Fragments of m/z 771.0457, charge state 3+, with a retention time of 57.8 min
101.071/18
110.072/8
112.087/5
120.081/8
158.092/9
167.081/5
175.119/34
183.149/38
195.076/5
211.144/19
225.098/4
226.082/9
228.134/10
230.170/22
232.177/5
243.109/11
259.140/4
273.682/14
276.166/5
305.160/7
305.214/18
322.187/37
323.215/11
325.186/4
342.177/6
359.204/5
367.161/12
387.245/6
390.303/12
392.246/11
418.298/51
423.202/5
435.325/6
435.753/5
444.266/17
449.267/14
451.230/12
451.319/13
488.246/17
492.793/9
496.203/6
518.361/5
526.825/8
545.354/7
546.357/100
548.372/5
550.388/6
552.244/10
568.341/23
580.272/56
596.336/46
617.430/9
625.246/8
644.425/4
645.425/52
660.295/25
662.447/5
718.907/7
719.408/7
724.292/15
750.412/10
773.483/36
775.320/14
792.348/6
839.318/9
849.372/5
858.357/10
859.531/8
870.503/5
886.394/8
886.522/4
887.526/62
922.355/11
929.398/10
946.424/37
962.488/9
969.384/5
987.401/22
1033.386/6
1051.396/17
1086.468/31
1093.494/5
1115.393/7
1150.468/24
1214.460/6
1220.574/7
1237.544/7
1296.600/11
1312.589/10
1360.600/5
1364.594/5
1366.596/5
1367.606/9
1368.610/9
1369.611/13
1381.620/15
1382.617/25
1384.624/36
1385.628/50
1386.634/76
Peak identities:
y1 175.119
y2 276.166
y3 423.202
y4 552.244
y6 724.292
y7 839.318
y9 1115.393
y10 1214.460
b1 418.298
b2 546.357
b3 645.425
b4 773.483
b5 887.526
y1-NH3 158.092
y2-NH3 259.140
y3-CH4SO 359.204
y4-CH4SO 488.246
y6-CH4SO 660.295
y7-CH4SO 775.320
y8-CH4SO 922.355
y9-CH4SO 1051.396
y10-CH4SO 1150.468
y12-CH4SO 1360.600
b5-NH3 870.503
a1 390.303
a2 518.361
a3 617.430
a5 859.531
NPI internal 325.186
VQN internal 342.177
immonium Q 101.071
immonium R-NH3 112.087
intact tag 305.214
Proposed peptide: (tmtpro)-IQVQNPIVEM(ox)DGDEM(ox)TR, 99%
Modifications: a TMTpro tag on the N-terminus, oxidation on M10 and oxidation on M15 | Elemental formula: C89[13C]7H160N24[15N]2O35S2 | Calculated monoisotopic mass: 2310.1156 Da | Share of listed intensity explained: 39% | Cleavages seen: 13 of 16 | Measured neutral mass: 2310.115 Da | Stretches of unproven order: P6-I7, E9-M10, G12-D13
Likely also present: (tmtpro)-SGFPGPDEEFR (2+, m/z 771.38): y2 322.187, b2 449.267, y3 451.230, y4 580.272, b3 596.336, b5 750.412, y6 792.348, y7 849.372, y8 946.424, b7 962.488, y9 1093.494, b9 1220.574

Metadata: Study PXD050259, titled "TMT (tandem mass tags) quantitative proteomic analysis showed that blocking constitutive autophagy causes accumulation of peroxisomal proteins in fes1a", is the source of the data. The sample was taken from Arabidopsis thaliana. Experimental condition: material: seedlings; medium: MS solid medium. Proteins were subjected to digestion with trypsin. Spectra from Q Exactive HF, fragmentation method HCD.